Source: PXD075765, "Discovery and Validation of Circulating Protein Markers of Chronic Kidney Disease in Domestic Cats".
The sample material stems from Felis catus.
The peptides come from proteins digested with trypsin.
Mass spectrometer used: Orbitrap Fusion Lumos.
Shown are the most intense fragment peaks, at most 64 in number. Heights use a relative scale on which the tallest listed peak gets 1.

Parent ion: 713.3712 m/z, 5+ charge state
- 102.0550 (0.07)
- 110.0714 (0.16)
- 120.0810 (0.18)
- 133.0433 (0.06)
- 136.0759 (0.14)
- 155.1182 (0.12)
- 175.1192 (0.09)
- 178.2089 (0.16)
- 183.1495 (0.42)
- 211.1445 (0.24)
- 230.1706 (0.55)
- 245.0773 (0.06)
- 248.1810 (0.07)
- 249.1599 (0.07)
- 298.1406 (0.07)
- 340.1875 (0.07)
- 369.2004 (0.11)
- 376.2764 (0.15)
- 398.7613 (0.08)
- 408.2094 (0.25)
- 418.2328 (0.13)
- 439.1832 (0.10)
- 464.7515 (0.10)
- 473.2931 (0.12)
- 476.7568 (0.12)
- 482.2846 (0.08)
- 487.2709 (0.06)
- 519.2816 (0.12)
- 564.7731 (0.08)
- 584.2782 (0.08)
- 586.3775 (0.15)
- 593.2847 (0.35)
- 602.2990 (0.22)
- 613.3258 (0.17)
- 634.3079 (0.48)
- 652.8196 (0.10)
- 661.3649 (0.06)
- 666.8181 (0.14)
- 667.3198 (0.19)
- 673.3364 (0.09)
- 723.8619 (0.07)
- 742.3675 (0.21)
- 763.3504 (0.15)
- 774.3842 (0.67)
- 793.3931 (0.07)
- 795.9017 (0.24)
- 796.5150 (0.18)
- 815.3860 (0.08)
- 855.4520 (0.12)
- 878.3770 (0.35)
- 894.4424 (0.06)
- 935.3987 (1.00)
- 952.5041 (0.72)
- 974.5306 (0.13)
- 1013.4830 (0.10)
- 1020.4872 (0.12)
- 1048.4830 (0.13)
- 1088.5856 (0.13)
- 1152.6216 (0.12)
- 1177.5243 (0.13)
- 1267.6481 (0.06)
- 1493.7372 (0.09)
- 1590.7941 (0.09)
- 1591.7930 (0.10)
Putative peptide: [TMT6plex]-GMTDEDGLEPIIDK[TMT6plex]PPEDSLPLEMLGHR
Probability correct: 99%
Lower-ranked matches: n/a
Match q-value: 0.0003
Measured neutral mass: 3561.820 Da
What each peak is: 935.3987 = b7, 952.5041 = y8, 230.1706 = whole tag, 634.3079 = b4, 183.1495 = internal-PI-CO, 878.3770 = b6, 211.1445 = internal-PI, 795.9017 = y14^2, 742.3675 = y6, 796.5150 = internal-PIIDK[TMT6plex], 613.3258 = y5, 110.0714 = imm H, 763.3504 = b5, 586.3775 = internal-IDK[TMT6plex], 1048.4830 = b8, 1177.5243 = b9, 1088.5856 = y17^2, 974.5306 = y15^2, 418.2328 = b2, 473.2931 = internal-DK[TMT6plex], 476.7568 = y8^2, 855.4520 = y7, 519.2816 = b3, 1152.6216 = y10, 1020.4872 = a8, 369.2004 = y3, 1591.7930 = y14+i, 439.1832 = internal-PPED, 1590.7941 = y14, 175.1192 = y1, 1493.7372 = y13, 482.2846 = y4, 102.0550 = imm E, 340.1875 = internal-LEP, 245.0773 = internal-DE, 1267.6481 = y11